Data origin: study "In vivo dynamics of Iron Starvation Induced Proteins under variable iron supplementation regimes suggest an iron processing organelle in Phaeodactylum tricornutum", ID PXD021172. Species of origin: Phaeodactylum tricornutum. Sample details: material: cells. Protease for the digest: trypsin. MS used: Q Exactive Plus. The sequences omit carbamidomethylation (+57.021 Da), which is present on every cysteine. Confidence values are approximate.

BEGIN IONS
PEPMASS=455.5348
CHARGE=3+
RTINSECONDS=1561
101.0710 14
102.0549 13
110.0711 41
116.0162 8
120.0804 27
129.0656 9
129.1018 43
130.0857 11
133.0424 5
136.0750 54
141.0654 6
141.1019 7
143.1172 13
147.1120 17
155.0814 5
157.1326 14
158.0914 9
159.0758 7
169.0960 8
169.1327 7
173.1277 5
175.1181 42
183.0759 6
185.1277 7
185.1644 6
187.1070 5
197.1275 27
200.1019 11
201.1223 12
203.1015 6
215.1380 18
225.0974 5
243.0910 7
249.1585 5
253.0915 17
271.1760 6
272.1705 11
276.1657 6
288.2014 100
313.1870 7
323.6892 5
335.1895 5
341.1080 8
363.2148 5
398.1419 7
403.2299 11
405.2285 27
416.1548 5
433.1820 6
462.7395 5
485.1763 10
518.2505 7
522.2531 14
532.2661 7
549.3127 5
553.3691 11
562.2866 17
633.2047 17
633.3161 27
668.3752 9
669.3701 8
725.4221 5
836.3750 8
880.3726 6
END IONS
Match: HDYCGVTEDLR
Est. probability: 65%
Could also be: HDYCGVTEDIR (confidence 35%)
These differ only by I and L, which have the same mass.
Peak labels under the best match: 175.12 = y1; 288.20 = y2; 403.23 = y3; 532.27 = y4; 633.32 = y5; 253.09 = b2; 416.15 = b3; 633.20 = b5; 158.09 = y1-NH3; 271.18 = y2-NH3; 398.14 = b3-H2O; 225.10 = a2; 173.13 = internal VT-CO; 201.12 = internal VT; 102.05 = Imm-E; 110.07 = Imm-H; 133.04 = Imm-C(cam); 136.08 = Imm-Y